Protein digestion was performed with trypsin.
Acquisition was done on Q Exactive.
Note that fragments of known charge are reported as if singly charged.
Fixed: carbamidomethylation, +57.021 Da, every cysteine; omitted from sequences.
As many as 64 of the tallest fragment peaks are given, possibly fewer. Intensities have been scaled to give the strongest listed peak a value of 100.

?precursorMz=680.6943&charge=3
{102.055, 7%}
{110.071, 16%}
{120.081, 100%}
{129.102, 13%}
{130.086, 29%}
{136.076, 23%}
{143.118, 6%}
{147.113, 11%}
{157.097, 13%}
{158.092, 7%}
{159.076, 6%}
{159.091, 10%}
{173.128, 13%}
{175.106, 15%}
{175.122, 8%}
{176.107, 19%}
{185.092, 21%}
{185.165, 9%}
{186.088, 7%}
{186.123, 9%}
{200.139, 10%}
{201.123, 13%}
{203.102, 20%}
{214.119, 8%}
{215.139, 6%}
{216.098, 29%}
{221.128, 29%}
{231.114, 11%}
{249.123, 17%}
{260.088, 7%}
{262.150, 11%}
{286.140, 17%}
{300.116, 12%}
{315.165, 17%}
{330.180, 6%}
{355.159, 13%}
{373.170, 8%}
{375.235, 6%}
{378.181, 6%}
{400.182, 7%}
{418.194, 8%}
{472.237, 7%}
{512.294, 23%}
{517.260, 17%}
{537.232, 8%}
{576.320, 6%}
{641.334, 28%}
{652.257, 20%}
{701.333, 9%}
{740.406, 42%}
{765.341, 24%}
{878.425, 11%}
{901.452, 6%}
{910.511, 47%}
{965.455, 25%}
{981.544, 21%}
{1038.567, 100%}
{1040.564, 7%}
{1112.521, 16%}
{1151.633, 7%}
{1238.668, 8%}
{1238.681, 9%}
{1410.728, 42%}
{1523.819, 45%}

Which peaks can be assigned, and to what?
102.055 (imm(E)); 110.071 (imm(H)); 158.092 (y1-NH3); 173.128 (int(SI-CO)); 175.106 (a2); 175.122 (y1); 185.092 (b2-H2O); 186.088 (int(GAG)); 186.123 (int(NV-CO)); 201.123 (int(SI)); 203.102 (b2); 214.119 (int(NV)); 216.098 (int(TN)); 260.088 (int(GDS)); 262.150 (y2); 286.140 (b3-H2O); 315.165 (int(TNV)); 373.170 (int(LGDS)); 375.235 (y3); 400.182 (b4-H2O); 418.194 (b4); 512.294 (y4); 517.260 (b5); 576.320 (y11^2); 641.334 (y5); 740.406 (y6); 910.511 (y8); 981.544 (y9); 1038.567 (y10); 1151.633 (y11); 1238.681 (y12); 1410.728 (y14); 1523.819 (y15)

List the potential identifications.
* TTTNVLGDSIGAGIVEHLSR (high)

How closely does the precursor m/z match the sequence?
theoretical_mz=680.6955; error=-1.8 ppm.

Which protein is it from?
Solute carrier family 1 member 3a isoform X1 (slc1a3a, A0A8M3ARW5), residues 473 to 492.

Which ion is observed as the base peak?
Assignment for m/z 1038.567: y10, i.e. the last 10 residues (GAGIVEHLSR), charge 1+.

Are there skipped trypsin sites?
No missed cleavages.